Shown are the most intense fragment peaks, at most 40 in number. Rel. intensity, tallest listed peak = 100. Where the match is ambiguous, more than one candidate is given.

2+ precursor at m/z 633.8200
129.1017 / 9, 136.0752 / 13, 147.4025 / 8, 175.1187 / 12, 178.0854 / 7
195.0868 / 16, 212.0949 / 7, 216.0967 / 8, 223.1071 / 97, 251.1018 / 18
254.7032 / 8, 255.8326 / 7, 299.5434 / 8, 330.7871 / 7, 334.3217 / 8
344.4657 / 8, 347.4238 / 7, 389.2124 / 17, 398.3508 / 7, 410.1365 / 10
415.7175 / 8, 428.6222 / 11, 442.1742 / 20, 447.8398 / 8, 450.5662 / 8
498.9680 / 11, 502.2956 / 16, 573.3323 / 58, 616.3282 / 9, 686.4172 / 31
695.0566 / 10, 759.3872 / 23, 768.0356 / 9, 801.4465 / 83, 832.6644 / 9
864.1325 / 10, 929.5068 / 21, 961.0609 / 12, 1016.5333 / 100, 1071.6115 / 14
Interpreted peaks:
mz,ion
136.0752,immonium Y
175.1187,y1
216.0967,SQ internal
223.1071,a2
251.1018,b2
389.2124,y3
502.2956,y4
573.3323,y5
686.4172,y6
801.4465,y7
929.5068,y8
1016.5333,y9
Matches:
#1 SYSQDLAIVDR, probability 0.99
PTMs: none
Formula: C54H87N15O20
Mass error: +0.2 ppm
Matched intensity: 63%
Bonds covered: 8 of 10
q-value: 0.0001
Precursor neutral mass: 1265.625 Da
Order not shown by the fragments: S1-Y2, V9-D10

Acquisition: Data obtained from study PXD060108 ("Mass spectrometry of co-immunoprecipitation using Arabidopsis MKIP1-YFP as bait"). The material is from Arabidopsis thaliana. Co-immunoprecipitation with anti-YFP beads coupled to shotgun proteomics was used to identify proteins bound to the plastid protein MKIP1 in Arabidopsis lines expressing MKIP1-YFP, with untransformed wild-type (Col-0) plants as controls. Three independent experiments with multiple replicate plants were analysed separately. Recorded for this sample: strain: Col-0; extract: anti-YFP co-immunoprecipitate. The sample was digested using trypsin. These spectra were measured on Q Exactive. Multiply charged fragments may be listed at their singly charged m/z, since the data were charge-deconvoluted.